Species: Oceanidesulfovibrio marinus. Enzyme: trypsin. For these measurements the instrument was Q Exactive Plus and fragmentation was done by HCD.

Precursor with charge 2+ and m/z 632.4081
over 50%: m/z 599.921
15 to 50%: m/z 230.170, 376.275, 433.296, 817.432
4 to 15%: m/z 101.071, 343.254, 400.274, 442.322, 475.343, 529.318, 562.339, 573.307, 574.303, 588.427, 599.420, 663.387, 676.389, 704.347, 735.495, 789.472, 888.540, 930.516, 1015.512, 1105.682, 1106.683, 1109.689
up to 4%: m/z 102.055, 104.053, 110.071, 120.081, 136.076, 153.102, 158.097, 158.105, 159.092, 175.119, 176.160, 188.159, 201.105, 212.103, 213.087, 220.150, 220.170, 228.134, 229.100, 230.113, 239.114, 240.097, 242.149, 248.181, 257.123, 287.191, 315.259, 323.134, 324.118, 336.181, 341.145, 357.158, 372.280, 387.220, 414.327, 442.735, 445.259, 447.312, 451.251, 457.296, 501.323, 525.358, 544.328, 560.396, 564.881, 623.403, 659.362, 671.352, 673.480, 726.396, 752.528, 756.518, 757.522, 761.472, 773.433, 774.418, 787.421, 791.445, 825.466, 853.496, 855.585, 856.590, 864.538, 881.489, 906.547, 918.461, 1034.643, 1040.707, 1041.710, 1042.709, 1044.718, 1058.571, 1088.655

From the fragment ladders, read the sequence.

Given a precursor m/z of 632.4081 and a charge of 2+, the neutral mass equals 1262.802 Da.

Reading the y ions from the C-terminus, with water plus a proton (19.018) as the start:
y1 376.275: +357.257 = K(+229.16)
y2 475.343: +99.068 = V
y3 588.427: +113.084 = L/I
y4 735.495: +147.068 = F
y5 864.538: +129.043 = E
Delta mass, final y ion to intact peptide (MH+): 399.27 = perhaps A + V, or G + L/I, after taking off the terminal +229.16 (order unknown)

Reading the b ions from the N-terminus, with a proton (1.007) as the start:
b1 287.191: +286.184 = G with the terminal +229.16
b2 400.274: +113.083 = L/I
b3 529.318: +129.044 = E
b4 676.389: +147.071 = F
b5 789.472: +113.083 = L/I
b6 888.540: +99.068 = V
Last b ion to MH+ minus water: 357.26 = K(+229.16)

The peptide matched here is (+229.16)-GLEFLVK(+229.16); its mass is calculated as 1262.800 Da. The masses do not tell L from I, so that choice is not read from the ladders.

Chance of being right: 99%
Ion assignments:
mz,ion
230.17,whole tag
376.28,y1
529.32,b3
475.34,y2
735.50,y4
789.47,b5
676.39,b4
888.54,b6
400.27,b2
588.43,y3
120.08,imm. F
287.19,b1
372.28,a2
864.54,y5
623.40,precursor-H2O²⁺
501.32,a3
102.06,imm. E
761.47,a5